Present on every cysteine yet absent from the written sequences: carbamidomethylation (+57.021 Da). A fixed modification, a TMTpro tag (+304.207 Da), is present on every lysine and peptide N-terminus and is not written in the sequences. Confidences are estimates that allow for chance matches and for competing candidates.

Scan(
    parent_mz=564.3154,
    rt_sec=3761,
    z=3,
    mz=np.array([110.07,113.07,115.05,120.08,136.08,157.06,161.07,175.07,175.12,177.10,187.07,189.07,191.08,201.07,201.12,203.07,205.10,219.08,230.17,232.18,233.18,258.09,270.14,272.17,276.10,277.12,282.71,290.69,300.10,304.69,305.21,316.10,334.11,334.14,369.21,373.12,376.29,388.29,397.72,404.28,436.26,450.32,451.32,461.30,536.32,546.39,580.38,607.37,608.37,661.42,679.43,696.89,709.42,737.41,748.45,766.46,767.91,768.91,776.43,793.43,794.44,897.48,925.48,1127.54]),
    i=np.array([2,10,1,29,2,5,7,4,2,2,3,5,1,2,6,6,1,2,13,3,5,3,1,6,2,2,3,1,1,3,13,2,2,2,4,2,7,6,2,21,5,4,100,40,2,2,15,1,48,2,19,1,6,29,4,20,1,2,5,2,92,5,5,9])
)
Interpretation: VGFEGMSDLK
Certainty: firm, 99%
Mods: only the fixed ones | Chemical formula: C63[13C]14H125N13[15N]4O22S | Monoisotopic mass: 1689.9257 Da | Bond coverage: 9 of 9 | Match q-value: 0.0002 | Observed mass: 1689.924 Da
Matched peaks:
- 120.08: imm(F)
- 161.07: internal GM-CO
- 175.07: internal SD-CO
- 177.10: internal GF-CO
- 187.07: internal EG
- 189.07: internal GM
- 191.08: internal MS-CO
- 201.07: internal MS-H2O
- 203.07: internal SD
- 205.10: internal GF
- 219.08: internal MS
- 258.09: internal GMS-H2O
- 276.10: internal GMS
- 277.12: internal FE
- 282.71: y2++
- 305.21: cleaved tag
- 316.10: internal MSD-H2O
- 334.11: internal MSD
- 334.14: internal GFE
- 376.29: a1
- 404.28: b1
- 451.32: y1
- 461.30: b2
- 546.39: y2-H2O
- 580.38: a3
- 608.37: b3
- 661.42: y3-H2O
- 679.43: y3
- 709.42: a4
- 737.41: b4
- 748.45: y4-H2O
- 766.46: y4
- 776.43: b5-H2O
- 794.44: b5
- 897.48: a6
- 925.48: b6
- 1127.54: b8

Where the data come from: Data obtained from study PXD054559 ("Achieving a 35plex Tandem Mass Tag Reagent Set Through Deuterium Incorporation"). Origin (species): Homo sapiens. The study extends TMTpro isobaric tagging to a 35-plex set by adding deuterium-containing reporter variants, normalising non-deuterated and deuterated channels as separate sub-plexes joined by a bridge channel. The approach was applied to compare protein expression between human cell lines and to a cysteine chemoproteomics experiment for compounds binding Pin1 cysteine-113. Proteolysis was carried out with trypsin. The method of fragmentation was HCD.